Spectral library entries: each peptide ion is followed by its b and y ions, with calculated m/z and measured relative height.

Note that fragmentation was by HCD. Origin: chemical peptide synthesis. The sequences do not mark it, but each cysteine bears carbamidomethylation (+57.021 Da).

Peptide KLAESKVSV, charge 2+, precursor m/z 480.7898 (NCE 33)
	118.09 | 17 (y1)
	205.12 | 100 (y2)
	242.19 | 22 (b2)
	304.19 | 5 (y3)
	313.22 | 8 (b3)
	329.20 | 2 (b6^2)
	378.73 | 13 (b7^2)
	422.25 | 11 (b8^2)
	432.28 | 16 (y4)
	442.27 | 11 (b4)
	519.31 | 34 (y5)
	529.30 | 34 (b5)
	648.36 | 15 (y6)
	657.39 | 49 (b6)
	719.39 | 76 (y7)
	756.46 | 31 (b7)
	832.48 | 35 (y8)
	843.49 | 5 (b8)

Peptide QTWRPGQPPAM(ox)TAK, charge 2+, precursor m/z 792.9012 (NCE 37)
	147.11 | 28 (y1)
	218.15 | 24 (y2)
	319.20 | 20 (y3)
	476.24 | 5 (b8^2)
	560.29 | 5 (b10^2)
	572.29 | 16 (b4)
	726.37 | 19 (b6)
	731.38 | 20 (y7)
	854.43 | 100 (b7)
	1013.51 | 6 (y10)
	1119.57 | 24 (b10)

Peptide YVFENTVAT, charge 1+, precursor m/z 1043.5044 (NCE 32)
	191.10 | 3 (y2)
	263.14 | 100 (b2)
	410.21 | 37 (b3)
	539.25 | 30 (b4)
	653.29 | 9 (b5)
	754.34 | 21 (b6)
	853.41 | 2 (b7)